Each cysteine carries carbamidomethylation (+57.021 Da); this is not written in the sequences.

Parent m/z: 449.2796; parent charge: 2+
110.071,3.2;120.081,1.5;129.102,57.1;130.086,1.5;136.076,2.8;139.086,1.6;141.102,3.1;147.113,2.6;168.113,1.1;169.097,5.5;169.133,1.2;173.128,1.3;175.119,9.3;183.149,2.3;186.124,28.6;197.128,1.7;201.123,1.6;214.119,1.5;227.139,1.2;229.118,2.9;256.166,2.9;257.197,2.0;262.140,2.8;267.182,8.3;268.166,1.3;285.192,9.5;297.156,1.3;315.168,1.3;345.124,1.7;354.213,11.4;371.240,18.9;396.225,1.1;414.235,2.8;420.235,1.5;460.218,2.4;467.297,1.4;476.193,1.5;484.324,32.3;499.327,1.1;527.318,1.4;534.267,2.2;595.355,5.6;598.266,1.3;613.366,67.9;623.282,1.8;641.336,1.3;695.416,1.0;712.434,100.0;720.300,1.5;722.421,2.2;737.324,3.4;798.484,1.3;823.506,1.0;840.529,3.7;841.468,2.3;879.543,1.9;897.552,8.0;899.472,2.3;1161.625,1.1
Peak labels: y1 at 175.119; y3 at 371.240; y4 at 484.324; y5 at 613.366; y6 at 712.434; y7 at 840.529; b2 at 186.124; b3 at 285.192; b4 at 414.235; b5 at 527.318; y3-NH3 at 354.213; y4-NH3 at 467.297; y5-H2O at 595.355; y7-NH3 at 823.506; b2-H2O at 168.113; b2-NH3 at 169.097; b3-H2O at 267.182; b3-NH3 at 268.166; b4-H2O at 396.225; a3 at 257.197; a5 at 499.327; precursor at 897.552; PV-CO internal at 169.133; PV internal at 197.128; VE-CO internal at 201.123; VE internal at 229.118
What it could be:
  GKVEIPVR, probability 99%
Modifications: none; Precursor mass error: +0.3 ppm; Explained intensity: 74%

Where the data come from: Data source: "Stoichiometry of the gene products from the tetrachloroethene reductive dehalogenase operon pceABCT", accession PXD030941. The enzyme used for digestion was trypsin. MS used: Orbitrap Exploris 480.